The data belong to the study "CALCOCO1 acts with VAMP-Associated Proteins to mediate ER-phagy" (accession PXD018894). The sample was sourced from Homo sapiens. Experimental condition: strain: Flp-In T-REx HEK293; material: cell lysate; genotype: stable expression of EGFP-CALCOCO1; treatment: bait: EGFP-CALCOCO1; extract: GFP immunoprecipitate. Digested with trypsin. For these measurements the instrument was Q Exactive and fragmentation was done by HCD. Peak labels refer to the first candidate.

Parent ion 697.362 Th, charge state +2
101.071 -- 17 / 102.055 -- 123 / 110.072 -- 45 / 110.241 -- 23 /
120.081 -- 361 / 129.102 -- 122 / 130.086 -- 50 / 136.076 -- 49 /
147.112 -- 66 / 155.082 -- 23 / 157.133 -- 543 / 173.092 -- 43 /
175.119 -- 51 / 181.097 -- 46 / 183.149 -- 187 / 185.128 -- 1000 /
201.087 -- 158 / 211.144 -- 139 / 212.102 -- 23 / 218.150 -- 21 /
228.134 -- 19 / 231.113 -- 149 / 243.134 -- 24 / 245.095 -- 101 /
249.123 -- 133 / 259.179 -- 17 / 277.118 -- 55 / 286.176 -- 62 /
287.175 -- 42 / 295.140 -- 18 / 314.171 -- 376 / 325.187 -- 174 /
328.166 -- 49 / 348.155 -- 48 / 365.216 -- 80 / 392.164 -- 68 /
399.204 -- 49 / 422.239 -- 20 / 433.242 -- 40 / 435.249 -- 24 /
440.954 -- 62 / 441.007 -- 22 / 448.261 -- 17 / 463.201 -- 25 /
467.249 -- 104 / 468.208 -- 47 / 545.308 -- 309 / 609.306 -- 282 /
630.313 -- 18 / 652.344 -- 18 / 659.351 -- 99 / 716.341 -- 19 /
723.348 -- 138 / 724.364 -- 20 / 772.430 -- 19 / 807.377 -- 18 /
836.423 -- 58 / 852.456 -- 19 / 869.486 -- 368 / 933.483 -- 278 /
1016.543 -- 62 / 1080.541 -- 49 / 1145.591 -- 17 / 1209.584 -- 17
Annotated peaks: 102.055 = imm E, 120.081 = imm F, 129.102 = y1-H2O, 130.086 = y1-NH3, 147.112 = y1, 157.133 = a2, 173.092 = int AE-CO, 183.149 = int PL-CO, 185.128 = b2, 201.087 = int AE, 211.144 = int PL, 212.102 = int NP, 218.150 = y2, 228.134 = int LN, 245.095 = int PM[+15.9949], 249.123 = int EF-CO, 277.118 = int EF, 286.176 = a3, 314.171 = b3, 325.187 = int PLN, 348.155 = int AEF, 365.216 = y3, 392.164 = int PM[+15.9949]F, 422.239 = int PLNP, 435.249 = y8-CH4SO²⁺, 463.201 = int PM[+15.9949]FA, 467.249 = y8²⁺, 545.308 = y5-CH4SO, 609.306 = y5, 659.351 = y6-CH4SO, 716.341 = int PLNPM[+15.9949]F, 723.348 = y6, 772.430 = y7-CH4SO, 836.423 = y7, 869.486 = y8-CH4SO, 933.483 = y8, 1080.541 = y9, 1145.591 = y10-CH4SO, 1209.584 = y10
Sequences that fit:
- IAEFPLNPM[+15.9949]FAK, 0.99
Modifications: oxidation on M9
Chemical formula: C66H100N14O17S
Monoisotopic mass: 1392.7112 Da
Cleavages seen: 9 of 11
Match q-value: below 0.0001
Protein's organism: Homo sapiens